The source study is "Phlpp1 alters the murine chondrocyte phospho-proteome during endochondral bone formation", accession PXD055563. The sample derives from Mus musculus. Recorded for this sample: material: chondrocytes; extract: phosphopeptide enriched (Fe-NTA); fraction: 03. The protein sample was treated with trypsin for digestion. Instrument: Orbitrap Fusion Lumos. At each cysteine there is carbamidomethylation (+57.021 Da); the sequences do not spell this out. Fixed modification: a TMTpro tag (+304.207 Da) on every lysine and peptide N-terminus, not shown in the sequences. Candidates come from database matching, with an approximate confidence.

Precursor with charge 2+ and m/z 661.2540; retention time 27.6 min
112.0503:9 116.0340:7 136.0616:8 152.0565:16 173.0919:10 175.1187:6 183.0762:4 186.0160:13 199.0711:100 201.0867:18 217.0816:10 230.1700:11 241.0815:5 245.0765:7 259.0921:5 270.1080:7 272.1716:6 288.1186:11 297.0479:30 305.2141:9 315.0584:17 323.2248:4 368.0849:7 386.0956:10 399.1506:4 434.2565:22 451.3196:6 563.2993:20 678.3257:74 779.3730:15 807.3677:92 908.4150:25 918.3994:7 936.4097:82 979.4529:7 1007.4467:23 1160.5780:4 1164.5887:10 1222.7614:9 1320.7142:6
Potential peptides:
  EEDEEAES[Phospho] (very high, 99%)
Mods: phosphorylation on S8
Elemental formula: C43[13C]7H78N9[15N]2O28P
Precursor mass error: +0.3 ppm
Explained intensity: 71%
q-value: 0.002
Species: Mus musculus
Peptide ends: one end was not made by the enzyme
Labelled peaks:
112.0503 9 none
116.0340 7 none
136.0616 8 none
152.0565 16 none
173.0919 10 internal EA-CO
175.1187 6 none
183.0762 4 internal EA-H2O
186.0160 13 y1
199.0711 100 none
201.0867 18 internal EA
217.0816 10 y2-H3PO4
230.1700 11 none
241.0815 5 internal EE-H2O
245.0765 7 internal ED
259.0921 5 internal EE
270.1080 7 none
272.1716 6 none
288.1186 11 y3-H3PO4
297.0479 30 y2-H2O
305.2141 9 cleaved tag
315.0584 17 y2
323.2248 4 none
368.0849 7 y3-H2O
386.0956 10 y3
399.1506 4 none
434.2565 22 b1
451.3196 6 none
563.2993 20 b2
678.3257 74 b3
779.3730 15 a4
807.3677 92 b4
908.4150 25 a5
918.3994 7 b5-H2O
936.4097 82 b5
979.4529 7 a6
1007.4467 23 b6
1160.5780 4 none
1164.5887 10 none
1222.7614 9 none
1320.7142 6 none